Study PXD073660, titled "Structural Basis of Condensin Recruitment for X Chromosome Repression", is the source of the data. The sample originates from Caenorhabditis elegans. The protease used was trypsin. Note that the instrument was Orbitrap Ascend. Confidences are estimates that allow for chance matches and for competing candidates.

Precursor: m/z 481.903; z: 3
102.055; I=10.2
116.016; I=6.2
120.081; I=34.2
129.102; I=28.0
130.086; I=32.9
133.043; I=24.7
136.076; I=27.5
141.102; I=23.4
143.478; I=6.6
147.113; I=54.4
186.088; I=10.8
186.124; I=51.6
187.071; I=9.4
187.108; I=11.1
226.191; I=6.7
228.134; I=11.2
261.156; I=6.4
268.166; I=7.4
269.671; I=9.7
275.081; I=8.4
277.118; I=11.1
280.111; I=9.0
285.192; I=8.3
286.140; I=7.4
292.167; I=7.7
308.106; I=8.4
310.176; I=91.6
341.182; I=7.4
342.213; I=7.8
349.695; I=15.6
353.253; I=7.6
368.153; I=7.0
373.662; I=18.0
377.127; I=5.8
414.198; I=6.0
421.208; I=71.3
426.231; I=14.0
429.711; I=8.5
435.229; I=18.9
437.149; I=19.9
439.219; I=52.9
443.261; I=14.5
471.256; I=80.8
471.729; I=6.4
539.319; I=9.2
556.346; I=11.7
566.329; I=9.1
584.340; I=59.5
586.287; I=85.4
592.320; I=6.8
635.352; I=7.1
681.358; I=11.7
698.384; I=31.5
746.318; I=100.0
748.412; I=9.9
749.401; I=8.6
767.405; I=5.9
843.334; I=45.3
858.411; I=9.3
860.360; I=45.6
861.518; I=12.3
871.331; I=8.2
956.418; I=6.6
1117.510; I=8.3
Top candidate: (cam)-KVGELNC(cam)FEYK (confidence 55%) or K(cam)VGELNC(cam)FEYK (confidence 35%)
Protein: Condensin complex subunit dpy-26 (dpy-26, G5EGE9)
Location: 66-76
Species: Caenorhabditis elegans
Precursor neutral mass: 1442.687 Da
Interpreted peaks, assuming the first: 147.113 y1 +K; 310.176 y2 +Y; 439.219 y3 +E; 586.287 y4 +F; 746.318 y5 +C(cam); 373.662 y5++; 860.360 y6 +N; 186.124 b1 +(cam)-K; 285.192 b2 +V; 342.213 b3 +G; 471.256 b4 +E; 584.340 b5 +L; 698.384 b6 +N; 349.695 b6++; 858.411 b7 +C(cam); 429.711 b7++; 129.102 y1-H2O; 130.086 y1-NH3; 292.167 y2-H2O; 421.208 y3-H2O; 843.334 y6-NH3; 956.418 y7-NH3; 268.166 b2-NH3; 566.329 b5-H2O; 681.358 b6-NH3; 341.182 b6-NH3++; 443.261 a4; 556.346 a5; 187.071 internal GE; 228.134 internal LN; 275.081 internal NC(cam); 277.118 internal FE; 280.111 internal C(cam)F-CO; 286.140 internal VGE; 308.106 internal C(cam)F; 414.198 internal GELN; 437.149 internal C(cam)FE; 102.055 E immonium; 120.081 F immonium; 133.043 C(cam) immonium; 136.076 Y immonium